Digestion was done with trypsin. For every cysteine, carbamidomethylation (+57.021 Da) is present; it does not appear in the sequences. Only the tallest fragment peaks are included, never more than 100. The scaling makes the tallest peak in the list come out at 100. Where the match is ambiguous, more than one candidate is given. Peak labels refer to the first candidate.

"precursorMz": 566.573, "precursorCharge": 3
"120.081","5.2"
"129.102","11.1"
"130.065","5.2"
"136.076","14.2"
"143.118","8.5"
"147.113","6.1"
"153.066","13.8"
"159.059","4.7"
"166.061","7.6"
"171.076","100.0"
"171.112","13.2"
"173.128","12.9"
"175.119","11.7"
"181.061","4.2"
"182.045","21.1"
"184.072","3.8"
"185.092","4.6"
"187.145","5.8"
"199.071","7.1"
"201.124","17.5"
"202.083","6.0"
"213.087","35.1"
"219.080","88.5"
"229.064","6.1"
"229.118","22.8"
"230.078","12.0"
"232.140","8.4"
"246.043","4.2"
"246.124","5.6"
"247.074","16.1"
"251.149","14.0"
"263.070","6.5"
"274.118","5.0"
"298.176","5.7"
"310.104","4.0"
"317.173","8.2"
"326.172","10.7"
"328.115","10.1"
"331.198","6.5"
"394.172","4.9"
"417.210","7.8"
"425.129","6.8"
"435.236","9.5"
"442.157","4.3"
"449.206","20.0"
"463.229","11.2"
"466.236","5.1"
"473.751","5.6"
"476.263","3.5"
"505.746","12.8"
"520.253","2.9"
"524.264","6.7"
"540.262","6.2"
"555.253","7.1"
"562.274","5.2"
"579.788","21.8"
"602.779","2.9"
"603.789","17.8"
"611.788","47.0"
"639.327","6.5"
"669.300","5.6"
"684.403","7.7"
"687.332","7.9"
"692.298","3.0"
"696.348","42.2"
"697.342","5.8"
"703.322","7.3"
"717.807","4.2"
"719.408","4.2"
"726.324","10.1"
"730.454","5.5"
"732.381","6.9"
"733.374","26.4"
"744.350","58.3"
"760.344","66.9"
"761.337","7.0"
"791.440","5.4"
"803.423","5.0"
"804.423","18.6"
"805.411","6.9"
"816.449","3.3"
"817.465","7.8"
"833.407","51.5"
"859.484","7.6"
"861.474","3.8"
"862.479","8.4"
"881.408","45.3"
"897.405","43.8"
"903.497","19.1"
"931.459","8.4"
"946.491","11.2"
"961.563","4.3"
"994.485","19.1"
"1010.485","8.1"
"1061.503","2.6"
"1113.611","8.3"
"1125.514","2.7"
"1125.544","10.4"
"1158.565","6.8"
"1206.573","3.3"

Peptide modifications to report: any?
Yes. Mods: oxidation on M12.

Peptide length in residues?
A total of 14 residues.

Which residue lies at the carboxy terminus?
Arginine, symbol R.

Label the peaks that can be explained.
120.081 F immonium, 136.076 Y immonium, 175.119 y1, 219.080 a2, 229.064 b2-H2O, 247.074 b2, 326.172 int(PDI), 328.115 int(DPD), 442.157 int(NDPD), 449.206 y7(2+), 463.229 int(PDIH), 473.751 y8-CH4SO(2+), 476.263 y4-CH4SO, 505.746 y8(2+), 520.253 int(PDIHG), 540.262 y4, 579.788 y10-CH4SO(2+), 602.779 y10-H2O(2+), 611.788 y10(2+), 639.327 y5-CH4SO, 669.300 y11(2+), 696.348 y6-CH4SO, 703.322 y5, 717.807 y12-NH3(2+), 726.324 y12(2+), 760.344 y6, 833.407 y7-CH4SO, 897.405 y7, 946.491 y8-CH4SO, 1010.485 y8, 1125.514 y9, 1158.565 y10-CH4SO

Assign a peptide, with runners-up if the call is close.
DMNDPDIHGYFM[Oxidation]AR
Posterior probability: 0.99
Lower-ranked matches: nothing close

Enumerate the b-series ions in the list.
b2.

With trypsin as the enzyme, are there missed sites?
Missed sites: 0.

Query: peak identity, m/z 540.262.
m/z 540.262 is identified as y4, representing the last 4 residues (FMAR), charge 1+.

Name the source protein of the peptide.
Methyltransferase (SMACR_03857, A0A8S9A429), residues 349 to 362.